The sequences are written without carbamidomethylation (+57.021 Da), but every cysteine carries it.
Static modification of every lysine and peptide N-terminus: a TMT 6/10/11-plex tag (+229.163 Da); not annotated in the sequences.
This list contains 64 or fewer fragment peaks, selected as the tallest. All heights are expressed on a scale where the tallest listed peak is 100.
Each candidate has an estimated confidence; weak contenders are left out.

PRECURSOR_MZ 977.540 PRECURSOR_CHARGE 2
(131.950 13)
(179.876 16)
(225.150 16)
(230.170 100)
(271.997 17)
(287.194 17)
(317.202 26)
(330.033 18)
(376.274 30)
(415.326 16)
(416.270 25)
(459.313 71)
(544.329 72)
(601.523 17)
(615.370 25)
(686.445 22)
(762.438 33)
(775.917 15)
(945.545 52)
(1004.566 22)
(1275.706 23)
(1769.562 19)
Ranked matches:
1) SVQAFLEEANLM[Oxidation]K (prob. 0.99)
Elemental formula: C81[13C]8H146N18[15N]2O26S
Calculated monoisotopic mass: 1953.0647 Da
Explained intensity: 72%
Organism: Homo sapiens
Peptide ends: one end was not made by the enzyme
Residues the ladder does not order: L6-E7, E8-M12
Interpreted peaks: 230.170 intact tag, 544.329 b3, 459.313 y2-CH4SO, 945.545 precursor-CH4SO++, 762.438 b5, 376.274 y1, 317.202 b1, 615.370 b4, 416.270 b2, 1275.706 y9-CH4SO, 1004.566 b7

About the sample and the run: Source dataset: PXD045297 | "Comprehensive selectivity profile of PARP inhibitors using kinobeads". Sample from Homo sapiens. Sample details: material: lysate mix of HEK293, K-562, HepG2 cells and placenta; method: kinobeads pull-down, TMT labelled. The proteins underwent trypsin digestion.